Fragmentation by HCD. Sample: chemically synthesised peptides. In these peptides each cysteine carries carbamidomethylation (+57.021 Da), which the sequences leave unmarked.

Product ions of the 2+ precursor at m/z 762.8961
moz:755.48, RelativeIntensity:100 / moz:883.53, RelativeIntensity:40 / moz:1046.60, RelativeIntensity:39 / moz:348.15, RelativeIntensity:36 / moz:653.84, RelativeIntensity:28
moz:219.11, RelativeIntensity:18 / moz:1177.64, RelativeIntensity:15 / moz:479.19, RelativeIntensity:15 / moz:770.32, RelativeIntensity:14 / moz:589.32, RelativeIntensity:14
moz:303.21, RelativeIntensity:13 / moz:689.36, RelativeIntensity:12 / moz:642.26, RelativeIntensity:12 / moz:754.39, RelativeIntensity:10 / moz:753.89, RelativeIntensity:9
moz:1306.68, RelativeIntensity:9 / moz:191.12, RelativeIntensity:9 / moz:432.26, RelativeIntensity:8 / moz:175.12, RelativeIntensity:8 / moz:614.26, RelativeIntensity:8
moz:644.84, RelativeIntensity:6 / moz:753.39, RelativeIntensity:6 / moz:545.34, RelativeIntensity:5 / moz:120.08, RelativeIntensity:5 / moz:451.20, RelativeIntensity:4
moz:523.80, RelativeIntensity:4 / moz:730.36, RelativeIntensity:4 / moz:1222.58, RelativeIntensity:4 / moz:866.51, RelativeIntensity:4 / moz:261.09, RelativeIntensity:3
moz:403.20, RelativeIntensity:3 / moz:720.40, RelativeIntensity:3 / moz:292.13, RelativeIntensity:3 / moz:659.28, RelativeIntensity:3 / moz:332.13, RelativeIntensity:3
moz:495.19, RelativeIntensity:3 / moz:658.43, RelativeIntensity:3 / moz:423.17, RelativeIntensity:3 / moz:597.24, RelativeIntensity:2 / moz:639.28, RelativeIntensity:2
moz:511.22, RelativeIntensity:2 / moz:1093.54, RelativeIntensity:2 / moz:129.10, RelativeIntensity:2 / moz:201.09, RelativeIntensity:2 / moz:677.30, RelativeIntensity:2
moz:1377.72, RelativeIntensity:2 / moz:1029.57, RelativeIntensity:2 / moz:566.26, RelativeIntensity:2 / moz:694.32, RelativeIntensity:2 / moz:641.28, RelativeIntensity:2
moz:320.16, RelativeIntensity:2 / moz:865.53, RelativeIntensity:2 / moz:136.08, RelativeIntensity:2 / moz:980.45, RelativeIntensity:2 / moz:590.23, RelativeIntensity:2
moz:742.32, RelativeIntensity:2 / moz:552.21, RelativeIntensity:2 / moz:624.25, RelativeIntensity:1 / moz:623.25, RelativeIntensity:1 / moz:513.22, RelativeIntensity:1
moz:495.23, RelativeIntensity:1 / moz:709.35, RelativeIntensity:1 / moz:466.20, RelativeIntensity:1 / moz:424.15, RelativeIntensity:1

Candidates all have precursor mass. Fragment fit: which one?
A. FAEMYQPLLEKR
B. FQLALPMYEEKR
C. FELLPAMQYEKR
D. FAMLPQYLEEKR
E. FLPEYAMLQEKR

Candidate A. Count of matched b and y ions: 23 for A, 7 for B, 7 for C, 10 for D and 7 for E.

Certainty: 99%
Fragment annotation: immonium F at 120.08 | immonium Y at 136.08 | y1 at 175.12 | a2 at 191.12 | internal-AE at 201.09 | b2 at 219.11 | internal-EM at 261.09 | internal-YQ at 292.13 | y2 at 303.21 | a3 at 320.16 | internal-AEM at 332.13 | b3 at 348.15 | internal-MYQ at 423.17 | internal-EMY at 424.15 | y3 at 432.26 | a4 at 451.20 | b4 at 479.19 | internal-AEMY at 495.19 | y8++ at 523.80 | y4 at 545.34 | internal-EMYQ at 552.21 | y9++ at 589.32 | a5 at 614.26 | b5-H2O at 624.25 | b5 at 642.26 | y10-H2O++ at 644.84 | y10++ at 653.84 | y5 at 658.43 | y11++ at 689.36 | a6 at 742.32 | precursor-H2O++ at 753.89 | precursor-NH3++ at 754.39 | y6 at 755.48 | b6 at 770.32 | y7-H2O at 865.53 | y7-NH3 at 866.51 | y7 at 883.53 | b8 at 980.45 | y8-NH3 at 1029.57 | y8 at 1046.60 | b9 at 1093.54 | y9 at 1177.64 | b10 at 1222.58 | y10 at 1306.68 | y11 at 1377.72